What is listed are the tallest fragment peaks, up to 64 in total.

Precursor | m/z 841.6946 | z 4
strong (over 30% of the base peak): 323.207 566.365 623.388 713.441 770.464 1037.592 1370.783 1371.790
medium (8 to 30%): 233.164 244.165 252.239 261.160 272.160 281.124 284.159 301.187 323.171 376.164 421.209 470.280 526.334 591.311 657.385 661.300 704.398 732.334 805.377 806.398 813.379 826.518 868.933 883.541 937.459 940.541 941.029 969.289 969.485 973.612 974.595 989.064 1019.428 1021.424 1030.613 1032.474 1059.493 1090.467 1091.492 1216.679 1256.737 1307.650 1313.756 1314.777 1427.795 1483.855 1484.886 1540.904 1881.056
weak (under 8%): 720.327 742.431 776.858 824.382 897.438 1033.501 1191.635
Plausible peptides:
#1 TVAPSTC(cam)SKPTC(cam)PPPELLGGPSVFIFPPK(cam)PK: low
#2 TVAPSTC(cam)SKPTC(cam)PPPELLGGPSVFIFPPKPK(cam): very low
Measured neutral mass: 3362.749 Da
Peak labels (first sequence):
244.165	y2
526.334	y4
623.388	y5
770.464	y6
883.541	y7
1030.613	y8
1313.756	y11
657.385	y11^2
1370.783	y12
1427.795	y13
1540.904	y14
940.541	y17^2
989.064	y18^2
1037.592	y19^2
272.160	b3
284.159	internal-PSV
376.164	internal-C(cam)SK
421.209	internal-PPPE
661.300	internal-PSTC(cam)SK
1371.790	y12 isotope

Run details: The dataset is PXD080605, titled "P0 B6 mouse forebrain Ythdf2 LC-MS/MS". The specimen is from Mus musculus. Recorded for this sample: strain: C57BL/6; material: forebrain; time: postnatal day 0; genotype: wild type; treatment: Ythdf2 antibody pull-down; extract: co-immunoprecipitation, in-gel digest. The protease here was trypsin. Mass spectrometer: Q Exactive Plus. Fragmentation method: HCD.